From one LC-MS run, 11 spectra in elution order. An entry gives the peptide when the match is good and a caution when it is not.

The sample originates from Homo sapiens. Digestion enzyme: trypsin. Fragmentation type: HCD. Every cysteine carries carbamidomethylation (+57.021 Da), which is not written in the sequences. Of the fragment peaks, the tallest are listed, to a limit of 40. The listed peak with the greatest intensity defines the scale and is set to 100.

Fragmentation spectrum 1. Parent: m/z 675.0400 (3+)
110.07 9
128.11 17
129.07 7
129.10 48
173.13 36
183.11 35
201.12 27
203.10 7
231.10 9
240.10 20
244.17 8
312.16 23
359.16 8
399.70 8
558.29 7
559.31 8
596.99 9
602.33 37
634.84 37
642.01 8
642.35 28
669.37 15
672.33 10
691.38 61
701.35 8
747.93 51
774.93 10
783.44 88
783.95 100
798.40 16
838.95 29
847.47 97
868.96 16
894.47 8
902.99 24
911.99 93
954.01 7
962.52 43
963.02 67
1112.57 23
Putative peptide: VTEQALLRPQSKNGPQEK
Est. probability: 0.90
Intensity explained: 85%; Organism: Homo sapiens
Interpreted peaks: [(129.10, "y1-H2O"), (173.13, "a2"), (183.11, "b2-H2O"), (201.12, "b2"), (203.10, "int(TE-CO)"), (231.10, "int(TE)"), (312.16, "b3-H2O"), (359.16, "int(TEQ)"), (558.29, "y5"), (634.84, "y11^2"), (642.01, "y17^3"), (642.35, "b6"), (669.37, "p-NH3^3"), (672.33, "y6"), (691.38, "y12^2"), (747.93, "y13^2"), (774.93, "y14-NH3^2"), (783.44, "y14^2"), (783.95, "y14^2 13C"), (838.95, "y15-NH3^2"), (847.47, "y15^2"), (902.99, "y16-H2O^2"), (911.99, "y16^2"), (954.01, "y17-NH3^2"), (962.52, "y17^2"), (963.02, "y17^2 13C"), (1112.57, "y10")]

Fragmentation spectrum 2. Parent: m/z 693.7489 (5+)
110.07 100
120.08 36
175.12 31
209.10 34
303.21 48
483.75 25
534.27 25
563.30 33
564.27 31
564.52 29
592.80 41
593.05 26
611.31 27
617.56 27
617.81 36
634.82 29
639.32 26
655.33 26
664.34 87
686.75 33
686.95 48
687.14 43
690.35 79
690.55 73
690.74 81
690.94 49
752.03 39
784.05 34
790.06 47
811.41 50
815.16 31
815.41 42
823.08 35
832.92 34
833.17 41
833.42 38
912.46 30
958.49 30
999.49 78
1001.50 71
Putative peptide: HAFRPTNAATATSHSTASRSNSLVSTFTMEKR
Est. probability: 0.90
Intensity explained: 58%; Organism: Homo sapiens
Interpreted peaks: [(110.07, "imm(H)"), (120.08, "imm(F)"), (175.12, "y1"), (209.10, "b2"), (303.21, "y2"), (483.75, "b9^2"), (534.27, "b10^2"), (563.30, "y4"), (611.31, "b12-H2O^2"), (664.34, "y5"), (690.35, "p-NH3^5"), (690.55, "p-NH3^5 13C"), (690.74, "p-NH3^5 13C2"), (690.94, "p-NH3^5 13C3"), (752.03, "b22^3"), (811.41, "y6"), (912.46, "y7"), (999.49, "y8"), (1001.50, "y18^2")]

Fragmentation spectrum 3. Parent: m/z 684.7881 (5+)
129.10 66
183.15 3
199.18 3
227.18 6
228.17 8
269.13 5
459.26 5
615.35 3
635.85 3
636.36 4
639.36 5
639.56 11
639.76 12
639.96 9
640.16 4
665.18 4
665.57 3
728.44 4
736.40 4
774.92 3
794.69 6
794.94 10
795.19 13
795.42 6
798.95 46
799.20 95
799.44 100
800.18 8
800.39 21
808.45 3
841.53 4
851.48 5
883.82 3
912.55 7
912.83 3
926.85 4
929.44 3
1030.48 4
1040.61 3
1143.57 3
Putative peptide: VKPGNFKVQTVSPREPASKVTEQALLRPQSK
Est. probability: 0.90
Intensity explained: 21%; Organism: Homo sapiens
Interpreted peaks: [(129.10, "y1-H2O"), (228.17, "b2"), (459.26, "y4"), (615.35, "y5"), (635.85, "y11^2"), (636.36, "y11^2 13C"), (728.44, "y6"), (841.53, "y7"), (883.82, "y24^3"), (912.55, "y8"), (1040.61, "y9")]

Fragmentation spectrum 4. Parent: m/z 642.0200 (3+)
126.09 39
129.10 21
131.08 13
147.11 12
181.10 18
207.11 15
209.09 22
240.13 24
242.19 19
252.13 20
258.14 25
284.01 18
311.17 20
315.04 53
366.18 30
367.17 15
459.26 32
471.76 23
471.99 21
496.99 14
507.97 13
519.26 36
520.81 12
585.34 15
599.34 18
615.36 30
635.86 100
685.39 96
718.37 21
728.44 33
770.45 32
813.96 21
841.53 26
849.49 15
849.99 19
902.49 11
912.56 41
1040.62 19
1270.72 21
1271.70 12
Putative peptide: EPASK(ac)VTEQALLRPQSK
Est. probability: 0.99
Intensity explained: 64%; Organism: Homo sapiens
Interpreted peaks: [(126.09, "imm(K(ac)-NH3)"), (129.10, "y1-H2O"), (147.11, "y1"), (209.09, "b2-H2O"), (240.13, "int(SK(ac)-H2O)"), (258.14, "int(SK(ac))"), (367.17, "b4-H2O"), (459.26, "y4"), (520.81, "y9^2"), (585.34, "y10^2"), (615.36, "y5"), (635.86, "y11^2"), (685.39, "y12^2"), (728.44, "y6"), (770.45, "y13^2"), (813.96, "y14^2"), (841.53, "y7"), (849.49, "y15^2"), (849.99, "y15^2 13C"), (912.56, "y8"), (1040.62, "y9"), (1270.72, "y11")]

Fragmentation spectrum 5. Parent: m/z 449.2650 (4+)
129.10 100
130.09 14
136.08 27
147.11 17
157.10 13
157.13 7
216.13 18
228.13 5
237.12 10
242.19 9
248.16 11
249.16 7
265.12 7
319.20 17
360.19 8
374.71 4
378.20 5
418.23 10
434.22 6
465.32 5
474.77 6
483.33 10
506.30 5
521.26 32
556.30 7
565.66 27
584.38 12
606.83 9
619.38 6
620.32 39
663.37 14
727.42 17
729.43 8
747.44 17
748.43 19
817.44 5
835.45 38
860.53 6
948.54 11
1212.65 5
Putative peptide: VGAIKLTYISKVSDATK
Est. probability: 0.99
Intensity explained: 88%; Organism: Homo sapiens
Interpreted peaks: [(129.10, "a2"), (130.09, "y1-NH3"), (136.08, "imm(Y)"), (147.11, "y1"), (157.10, "b2"), (216.13, "int(SK)"), (228.13, "b3"), (237.12, "int(TY-CO)"), (242.19, "int(IK)"), (248.16, "y2"), (265.12, "int(TY)"), (319.20, "y3"), (360.19, "int(LTY-H2O)"), (374.71, "y7^2"), (378.20, "int(LTY)"), (418.23, "y8^2"), (434.22, "y4"), (474.77, "y9^2"), (506.30, "int(KLTY)"), (521.26, "y5"), (556.30, "y10^2"), (565.66, "y16^3"), (606.83, "y11^2"), (620.32, "y6"), (663.37, "y12^2"), (727.42, "y13^2"), (729.43, "b14-H2O^2"), (748.43, "y7"), (817.44, "y8-H2O"), (835.45, "y8"), (948.54, "y9"), (1212.65, "y11")]

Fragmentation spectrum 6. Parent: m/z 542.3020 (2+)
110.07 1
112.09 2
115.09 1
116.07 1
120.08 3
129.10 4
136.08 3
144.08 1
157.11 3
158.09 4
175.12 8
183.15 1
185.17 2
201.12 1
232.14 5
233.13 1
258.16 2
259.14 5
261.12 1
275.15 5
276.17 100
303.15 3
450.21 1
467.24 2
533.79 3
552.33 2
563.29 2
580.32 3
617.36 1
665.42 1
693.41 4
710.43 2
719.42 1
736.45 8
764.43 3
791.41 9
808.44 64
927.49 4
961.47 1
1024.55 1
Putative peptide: RYFILDTR
Est. probability: 0.99
Intensity explained: 85%; Organism: Homo sapiens
Interpreted peaks: [(112.09, "imm(R-NH3)"), (120.08, "imm(F)"), (136.08, "imm(Y)"), (157.11, "y1-H2O"), (158.09, "y1-NH3"), (175.12, "y1"), (258.16, "y2-H2O"), (259.14, "y2-NH3"), (276.17, "y2"), (303.15, "b2-NH3"), (450.21, "b3-NH3"), (467.24, "b3"), (533.79, "p-NH3^2"), (552.33, "a4"), (563.29, "b4-NH3"), (580.32, "b4"), (617.36, "y5"), (665.42, "a5"), (693.41, "b5"), (764.43, "y6"), (791.41, "b6-NH3"), (808.44, "b6"), (927.49, "y7")]

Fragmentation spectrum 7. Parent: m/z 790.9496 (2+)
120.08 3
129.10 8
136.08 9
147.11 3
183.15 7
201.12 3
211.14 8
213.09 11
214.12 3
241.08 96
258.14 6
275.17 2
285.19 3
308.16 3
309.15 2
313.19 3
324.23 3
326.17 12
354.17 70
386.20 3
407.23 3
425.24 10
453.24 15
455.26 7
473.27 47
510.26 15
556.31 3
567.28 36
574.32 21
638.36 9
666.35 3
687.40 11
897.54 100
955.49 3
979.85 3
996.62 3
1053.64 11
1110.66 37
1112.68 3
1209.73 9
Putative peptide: (ac)-TDIVGGVPIITPTQK
Est. probability: 0.99
Intensity explained: 85%; Organism: Homo sapiens
Interpreted peaks: [(129.10, "y1-H2O"), (147.11, "y1"), (183.15, "int(PI-CO)"), (211.14, "int(PI)"), (214.12, "int(VGG)"), (241.08, "b2-H2O"), (258.14, "y2-NH3"), (275.17, "y2"), (313.19, "int(VGGV)"), (324.23, "int(PII)"), (354.17, "b3-H2O"), (453.24, "b4-H2O"), (455.26, "y4-H2O"), (473.27, "y4"), (510.26, "b5-H2O"), (556.31, "y5-H2O"), (567.28, "b6-H2O"), (574.32, "y5"), (666.35, "b7-H2O"), (687.40, "y6"), (897.54, "y8"), (996.62, "y9"), (1053.64, "y10"), (1110.66, "y11")]

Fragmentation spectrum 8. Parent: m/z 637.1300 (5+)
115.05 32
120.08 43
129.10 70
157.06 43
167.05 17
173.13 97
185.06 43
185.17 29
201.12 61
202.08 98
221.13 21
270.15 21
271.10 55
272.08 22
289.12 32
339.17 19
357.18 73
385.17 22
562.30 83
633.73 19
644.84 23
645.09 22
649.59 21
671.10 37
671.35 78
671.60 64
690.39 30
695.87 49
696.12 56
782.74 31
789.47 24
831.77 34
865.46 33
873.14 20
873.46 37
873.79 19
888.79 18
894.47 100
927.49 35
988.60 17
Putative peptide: SNSLVSTFTM(ox)EKRGFYESLAKVKPGNFK
Est. probability: 0.90
Intensity explained: 58%; Organism: Homo sapiens
Interpreted peaks: [(120.08, "imm(F)"), (129.10, "y1-H2O"), (173.13, "int(SL-CO)"), (185.06, "b2-NH3"), (201.12, "int(SL)"), (202.08, "b2"), (271.10, "b3-H2O"), (272.08, "b3-NH3"), (289.12, "b3"), (385.17, "b4-NH3"), (562.30, "y5"), (633.73, "p-NH3^5"), (690.39, "y6"), (782.74, "y20^3"), (789.47, "y7"), (831.77, "y21^3"), (865.46, "y22^3"), (894.47, "y23^3"), (927.49, "y24^3"), (988.60, "y9")]

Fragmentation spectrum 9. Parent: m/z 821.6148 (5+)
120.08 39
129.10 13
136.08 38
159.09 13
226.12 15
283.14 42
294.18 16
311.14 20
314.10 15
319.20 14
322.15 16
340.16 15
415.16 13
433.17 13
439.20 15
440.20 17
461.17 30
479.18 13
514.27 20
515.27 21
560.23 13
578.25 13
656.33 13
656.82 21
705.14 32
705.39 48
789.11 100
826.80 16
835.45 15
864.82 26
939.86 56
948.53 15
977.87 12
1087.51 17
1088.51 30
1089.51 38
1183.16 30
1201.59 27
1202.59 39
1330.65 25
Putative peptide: EDSFVWYMDNPQNLPSGSSRVGAIKLTYISKVSDATK
Est. probability: 0.90
Intensity explained: 51%; Organism: Homo sapiens
Interpreted peaks: [(120.08, "imm(F)"), (129.10, "y1-H2O"), (136.08, "imm(Y)"), (159.09, "imm(W)"), (226.12, "int(PQ)"), (314.10, "b3-H2O"), (319.20, "y3"), (340.16, "int(NPQ)"), (461.17, "b4-H2O"), (479.18, "b4"), (560.23, "b5-H2O"), (578.25, "b5"), (789.11, "y23^3"), (826.80, "y24^3"), (835.45, "y8"), (864.82, "y25^3"), (939.86, "y27^3"), (948.53, "y9"), (977.87, "y28^3"), (1183.16, "y23^2")]

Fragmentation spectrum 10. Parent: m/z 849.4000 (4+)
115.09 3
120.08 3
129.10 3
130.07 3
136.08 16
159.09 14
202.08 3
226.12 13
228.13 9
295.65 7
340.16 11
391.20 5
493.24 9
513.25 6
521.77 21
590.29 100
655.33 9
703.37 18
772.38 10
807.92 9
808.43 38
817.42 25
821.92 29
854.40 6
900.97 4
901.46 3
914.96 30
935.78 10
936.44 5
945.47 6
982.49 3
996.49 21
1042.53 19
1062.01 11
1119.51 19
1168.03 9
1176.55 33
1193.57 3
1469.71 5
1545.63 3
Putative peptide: RYFILDTREDSFVWYMDN(deam)PQNLPSGSSR
Est. probability: 0.60
Alternative assignments: RYFILDTREDSFVWYMDNPQNLPSGSSR with an M+1 precursor - 0.40
Organism: Homo sapiens
Interpreted peaks under the best match: [(120.08, "imm(F)"), (136.08, "imm(Y)"), (159.09, "imm(W)"), (226.12, "int(PQ)"), (228.13, "int(NL)"), (295.65, "y6^2"), (340.16, "int(PQN)"), (493.24, "y5"), (513.25, "y10-NH3^2"), (521.77, "y10^2"), (590.29, "y6"), (655.33, "b10^2"), (703.37, "y7"), (772.38, "b12^2"), (808.43, "b6"), (817.42, "y8"), (821.92, "b13^2"), (914.96, "b14^2"), (935.78, "b22^3"), (945.47, "y9"), (996.49, "b15^2"), (1042.53, "y10"), (1062.01, "b16^2"), (1119.51, "b17^2"), (1168.03, "b18-H2O^2")]

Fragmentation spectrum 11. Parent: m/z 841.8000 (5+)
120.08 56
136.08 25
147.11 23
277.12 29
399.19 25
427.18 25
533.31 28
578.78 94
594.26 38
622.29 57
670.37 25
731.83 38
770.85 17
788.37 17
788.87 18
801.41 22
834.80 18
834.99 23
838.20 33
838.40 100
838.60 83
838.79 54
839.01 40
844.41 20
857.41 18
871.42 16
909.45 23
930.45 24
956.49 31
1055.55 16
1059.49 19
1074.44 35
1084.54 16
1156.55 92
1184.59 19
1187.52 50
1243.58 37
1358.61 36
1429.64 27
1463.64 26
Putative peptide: QSDIMMRDNLFEIVTTSRTFYVQADSPEEMHSWIK
Est. probability: 0.90
Intensity explained: 73%; Organism: Homo sapiens
Interpreted peaks: [(120.08, "imm(F)"), (136.08, "imm(Y)"), (147.11, "y1"), (277.12, "int(FE)"), (427.18, "b4-NH3"), (533.31, "y4"), (578.78, "y9^2"), (594.26, "b10-NH3^2"), (622.29, "y10^2"), (670.37, "y5"), (731.83, "b12-H2O^2"), (770.85, "y13-NH3^2"), (788.37, "b13-H2O^2"), (788.87, "b13-NH3^2"), (801.41, "y6"), (838.20, "p-H2O^5"), (838.40, "y21^3"), (871.42, "y22^3"), (930.45, "y7"), (1059.49, "y8"), (1074.44, "b9-NH3"), (1156.55, "y9"), (1184.59, "b20-H2O^2"), (1187.52, "b10-NH3"), (1243.58, "y10"), (1358.61, "y11"), (1429.64, "y12"), (1463.64, "b12-NH3")]